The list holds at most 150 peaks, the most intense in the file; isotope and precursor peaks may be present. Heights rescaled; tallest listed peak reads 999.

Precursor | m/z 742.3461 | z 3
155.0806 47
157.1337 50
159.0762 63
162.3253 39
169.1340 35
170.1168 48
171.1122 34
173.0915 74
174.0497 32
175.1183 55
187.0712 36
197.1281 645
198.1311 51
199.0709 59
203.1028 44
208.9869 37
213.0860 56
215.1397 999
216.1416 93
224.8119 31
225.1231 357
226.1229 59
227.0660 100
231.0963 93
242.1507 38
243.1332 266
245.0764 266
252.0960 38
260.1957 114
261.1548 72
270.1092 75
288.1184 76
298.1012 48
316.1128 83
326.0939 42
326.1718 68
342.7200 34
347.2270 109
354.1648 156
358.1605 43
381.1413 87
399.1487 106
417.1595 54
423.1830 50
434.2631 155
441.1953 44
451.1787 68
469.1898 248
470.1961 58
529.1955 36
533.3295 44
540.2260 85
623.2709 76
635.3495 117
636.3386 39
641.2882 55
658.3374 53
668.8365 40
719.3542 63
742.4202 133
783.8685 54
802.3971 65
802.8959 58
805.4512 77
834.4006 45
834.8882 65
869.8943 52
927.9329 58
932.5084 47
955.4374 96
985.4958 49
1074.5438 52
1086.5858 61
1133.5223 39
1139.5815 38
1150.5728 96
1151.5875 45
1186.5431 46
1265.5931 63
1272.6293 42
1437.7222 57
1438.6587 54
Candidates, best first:
1. ELEDATETADAM(ox)NREVSSLK	0.99
Theoretical neutral mass: 2224.0165 Da; Explained intensity: 60%; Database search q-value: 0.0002; Source protein: Myosin-9 (MYH9, P35579); Protein positions: 1899-1918; Taxon: Homo sapiens; Order not shown by the fragments: E1-L2, E3-A5, A11-M12, N13-E15, L19-K20
Peak labels: 155.08 = int AT-H2O | 159.08 = int DA-CO | 173.09 = int AT | 187.07 = int DA | 203.10 = int TE-CO | 213.09 = int TE-H2O | 215.14 = a2 | 216.14 = a2 13C | 225.12 = b2-H2O | 227.07 = int ED-H2O | 231.10 = int TE | 243.13 = b2 | 245.08 = int ED | 260.20 = y2 | 270.11 = int DAT-H2O | 288.12 = int DAT | 298.10 = int EDA-H2O | 316.11 = int EDA | 347.23 = y3 | 354.16 = b3-H2O | 358.16 = int LED | 417.16 = int EDAT | 434.26 = y4 | 469.19 = b4-H2O | 470.20 = b4-H2O 13C | 533.33 = y5 | 540.23 = b5-H2O | 641.29 = b6-H2O | 668.84 = y12²⁺ | 719.35 = y13²⁺ | 783.87 = y14²⁺ | 802.40 = y15-CH4SO²⁺ | 802.90 = y15-CH4SO²⁺ 13C | 834.40 = y15²⁺ | 932.51 = y8 | 1086.59 = y10-CH4SO | 1150.57 = y10 | 1265.59 = y11 | 1437.72 = y13

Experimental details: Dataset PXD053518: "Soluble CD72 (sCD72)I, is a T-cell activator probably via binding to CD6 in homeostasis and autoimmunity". The sample originates from Homo sapiens. The sample: material: activated CD4+ T cells; clinical group: healthy; extract: anti-V5 immunoprecipitation, in-gel tryptic digest. Peptides were produced with trypsin as the protease. Spectra from Q Exactive HF, fragmentation method HCD.